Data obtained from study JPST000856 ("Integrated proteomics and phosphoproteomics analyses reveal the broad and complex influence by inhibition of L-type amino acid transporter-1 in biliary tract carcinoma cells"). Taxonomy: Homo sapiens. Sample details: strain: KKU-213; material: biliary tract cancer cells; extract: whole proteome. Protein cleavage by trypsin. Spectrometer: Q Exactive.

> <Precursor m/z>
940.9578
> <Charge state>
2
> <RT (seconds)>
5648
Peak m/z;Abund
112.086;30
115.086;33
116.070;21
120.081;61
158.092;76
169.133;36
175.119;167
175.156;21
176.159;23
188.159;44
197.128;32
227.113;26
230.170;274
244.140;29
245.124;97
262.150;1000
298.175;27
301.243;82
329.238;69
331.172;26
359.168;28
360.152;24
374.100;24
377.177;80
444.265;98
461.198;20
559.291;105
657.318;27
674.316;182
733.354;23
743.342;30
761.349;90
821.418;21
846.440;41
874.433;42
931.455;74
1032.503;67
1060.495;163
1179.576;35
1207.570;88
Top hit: [TMT6plex]-VDDDSLGEFPVTN[Deamidated]SR - 99%
Modifications: a TMT 6/10/11-plex tag on the N-terminus and deamidation on N13; Chemical formula: C77[13C]4H126N19[15N]O31; Theoretical neutral mass: 1879.9002 Da; Protein match: Zinc finger protein ubi-d4 (DPF2, Q92785); Residues: 138-152; Species: Homo sapiens; Observed mass: 1879.901 Da; Residues the ladder does not order: P10-T12
Annotation:
| m/z | ion |
|---|---|
| 175.119 | y1 |
| 262.150 | y2 |
| 377.177 | y3 |
| 821.418 | y7 |
| 329.238 | b1 |
| 444.265 | b2 |
| 559.291 | b3 |
| 674.316 | b4 |
| 761.349 | b5 |
| 874.433 | b6 |
| 931.455 | b7 |
| 1060.495 | b8 |
| 1207.570 | b9 |
| 158.092 | y1-NH3 |
| 244.140 | y2-H2O |
| 245.124 | y2-NH3 |
| 359.168 | y3-H2O |
| 360.152 | y3-NH3 |
| 461.198 | y4-NH3 |
| 657.318 | y6-NH3 |
| 743.342 | b5-H2O |
| 301.243 | a1 |
| 733.354 | a5 |
| 846.440 | a6 |
| 1032.503 | a8 |
| 1179.576 | a9 |
| 169.133 | internal PV-CO |
| 197.128 | internal PV |
| 298.175 | internal PVT |
| 112.086 | immonium R-NH3 |
| 120.081 | immonium F |
| 230.170 | tag ion |